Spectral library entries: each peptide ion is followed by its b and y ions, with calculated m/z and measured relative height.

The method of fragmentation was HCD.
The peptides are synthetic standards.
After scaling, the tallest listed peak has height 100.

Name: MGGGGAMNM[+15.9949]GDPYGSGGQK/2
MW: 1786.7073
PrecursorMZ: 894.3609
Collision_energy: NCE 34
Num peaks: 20
147.113 6 y1
189.069 3 b2
246.091 4 b3
303.112 3 b4
332.193 5 y3
389.214 18 y4
431.171 11 b6
476.246 9 y5
533.268 35 y6
562.211 3 b7
676.254 2 b8
696.331 6 y7
793.384 100 y8
823.290 2 b9
908.411 6 y9
965.432 20 y10
995.338 5 b11
1112.468 7 y11
1226.511 10 y12
1357.551 4 y13

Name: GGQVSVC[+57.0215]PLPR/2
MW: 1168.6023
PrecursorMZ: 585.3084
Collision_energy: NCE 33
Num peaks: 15
115.050 10 b2
175.119 13 y1
243.109 48 b3
272.172 12 y2
321.673 2 y5^2+
342.177 5 b4
385.256 1 y3
429.209 2 b5
482.309 26 y4
528.278 1 b6
528.287 1 y9^2+
642.339 40 y5
741.408 27 y6
828.440 100 y7
927.508 36 y8

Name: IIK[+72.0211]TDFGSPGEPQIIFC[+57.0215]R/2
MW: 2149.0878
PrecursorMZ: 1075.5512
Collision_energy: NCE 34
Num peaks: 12
175.119 13 y1
227.175 10 b2
427.292 34 b3
528.339 4 b4
609.306 2 b11^2+
643.366 4 b5
790.435 3 b6
847.456 1 b7
934.488 57 b8
1119.562 4 y9
1217.605 100 b11
1360.668 26 y12

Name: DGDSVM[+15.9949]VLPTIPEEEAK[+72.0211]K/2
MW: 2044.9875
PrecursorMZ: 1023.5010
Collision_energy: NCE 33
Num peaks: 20
147.113 2 y1
173.056 3 b2
288.083 7 b3
347.229 13 y2
375.115 7 b4
418.266 12 y3
474.183 6 b5
547.309 10 y4
621.218 18 b6
676.351 11 y5
720.287 12 b7
805.394 4 y6
833.371 5 b8
902.447 97 y7
1015.531 8 y8
1116.578 5 y9
1213.631 100 y10
1326.715 21 y11
1425.784 7 y12
1572.819 3 y13

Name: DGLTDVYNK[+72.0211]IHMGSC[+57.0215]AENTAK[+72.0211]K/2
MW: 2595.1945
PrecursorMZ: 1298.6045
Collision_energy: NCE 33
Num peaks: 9
147.113 13 y1
286.140 43 b3
347.229 100 y2
418.266 17 y3
502.214 30 b5
519.314 25 y4
601.283 20 b6
633.357 19 y5
1078.505 24 b9

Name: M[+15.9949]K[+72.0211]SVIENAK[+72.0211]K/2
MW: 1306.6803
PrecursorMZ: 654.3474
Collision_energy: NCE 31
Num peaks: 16
147.113 100 y1
347.229 44 y2
348.159 86 b2
418.266 18 y3
435.191 24 b3
437.256 5 y7^2+
532.309 34 y4
534.259 7 b4
581.295 22 b9^2+
647.343 37 b5
661.352 96 y5
774.436 66 y6
873.504 35 y7
960.536 63 y8
961.466 12 b8
1160.652 3 y9

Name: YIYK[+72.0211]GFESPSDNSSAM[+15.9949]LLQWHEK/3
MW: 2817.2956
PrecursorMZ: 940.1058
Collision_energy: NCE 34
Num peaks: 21
147.113 14 y1
276.155 24 y2
277.155 100 b2
364.180 65 y5^2+
413.214 83 y3
440.218 15 b3
477.264 14 y7^2+
599.294 58 y4
640.334 6 b4
727.352 49 y5
840.436 55 y6
879.909 44 y15^2+
923.425 23 y16^2+
953.520 35 y7
1089.992 16 y19^2+
1100.556 24 y8
1171.593 19 y9
1258.625 19 y10
1345.657 18 y11
1459.700 18 y12
1758.812 13 y15

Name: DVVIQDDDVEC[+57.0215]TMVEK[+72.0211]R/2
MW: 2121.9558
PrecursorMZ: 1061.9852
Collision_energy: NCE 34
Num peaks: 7
175.119 89 y1
215.103 100 b2
314.171 66 b3
375.235 54 y2
504.278 34 y3
835.434 20 y6
1223.576 67 y9

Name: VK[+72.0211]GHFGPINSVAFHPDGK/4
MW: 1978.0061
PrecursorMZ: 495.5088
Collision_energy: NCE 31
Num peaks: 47
147.113 21 y1
204.134 86 y2
208.611 4 y4^2+
247.640 10 b4^2+
277.140 12 y5^2+
300.192 18 b2
319.161 11 y3
321.174 10 b5^2+
349.685 36 b6^2+
357.213 8 b3
370.529 1 b10^3+
386.193 22 y7^2+
398.211 26 b7^2+
416.214 100 y4
427.231 3 b12^3+
427.891 21 y12^3+
435.727 4 y8^2+
446.898 3 y13^3+
454.753 13 b8^2+
479.243 15 y9^2+
494.272 44 b4
495.921 7 y14^3+
511.775 28 b9^2+
536.265 16 y10^2+
553.273 28 y5
555.291 33 b10^2+
560.615 3 y16^3+
604.825 1 b11^2+
627.320 17 y17^3+
640.343 1 b12^2+
641.333 26 y12^2+
641.341 26 b5
669.844 5 y13^2+
698.362 51 b6
700.341 37 y6
743.378 3 y14^2+
771.378 72 y7
795.415 3 b7
870.447 12 y8
908.499 8 b8
957.479 18 y9
1022.542 4 b9
1071.522 11 y10
1109.574 3 b10
1184.606 1 y11
1279.679 1 b12
1426.748 1 b13

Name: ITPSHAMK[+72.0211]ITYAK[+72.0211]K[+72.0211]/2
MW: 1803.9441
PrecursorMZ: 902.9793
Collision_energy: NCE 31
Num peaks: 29
110.071 9 imm(H)
215.139 11 b2
219.134 60 y1
312.192 1 b3
419.250 100 y2
469.742 2 b8^2+
490.287 20 y3
526.284 1 b9^2+
534.303 1 y7^2+
536.283 8 b5
576.808 3 b10^2+
607.320 9 b6
635.342 1 y9^2+
653.350 4 y4
693.858 1 b12^2+
703.871 1 y10^2+
738.360 8 b7
747.387 1 y11^2+
754.398 6 y5
867.482 1 y6
938.476 26 b8
1051.560 20 b9
1152.608 12 b10
1315.672 9 b11
1386.709 16 b12
1406.735 1 y10
1493.767 1 y11
1586.825 3 b13
1590.820 1 y12

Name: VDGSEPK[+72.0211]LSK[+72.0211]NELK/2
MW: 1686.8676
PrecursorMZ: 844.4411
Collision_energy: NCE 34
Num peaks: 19
147.113 10 y1
215.103 16 b2
260.197 8 y2
272.124 13 b3
359.156 5 b4
389.239 2 y3
488.199 3 b5
503.282 14 y4
552.319 2 y8^2+
600.845 56 y9^2+
703.398 11 y5
785.368 2 b7
790.430 45 y6
898.452 2 b8
903.515 36 y7
1103.631 12 y8
1200.683 100 y9
1329.726 6 y10
1473.780 3 y12

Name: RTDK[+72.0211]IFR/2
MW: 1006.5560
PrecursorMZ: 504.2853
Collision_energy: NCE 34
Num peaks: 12
175.119 100 y1
258.156 5 b2
287.153 9 b4^2+
322.187 14 y2
373.183 74 b3
435.271 6 y3
573.299 59 b4
635.388 81 y4
686.383 54 b5
750.414 30 y5
833.452 38 b6
851.462 56 y6

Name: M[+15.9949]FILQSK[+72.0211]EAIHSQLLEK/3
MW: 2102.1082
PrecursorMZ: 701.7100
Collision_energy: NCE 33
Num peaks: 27
147.113 29 y1
276.155 24 y2
295.111 78 b2
389.239 21 y3
408.195 100 b3
427.740 9 y7^2+
484.282 3 y8^2+
502.324 8 y4
521.279 6 b4
584.322 6 y10^2+
630.382 8 y5
649.338 15 b5
684.380 13 y11^2+
717.414 38 y6
727.896 39 y12^2+
791.925 24 y13^2+
848.467 46 y14^2+
854.473 65 y7
905.009 17 y15^2+
936.486 2 b7
967.557 26 y8
978.544 2 y16^2+
1038.594 28 y9
1167.637 31 y10
1367.753 9 y11
1454.785 32 y12
1582.844 3 y13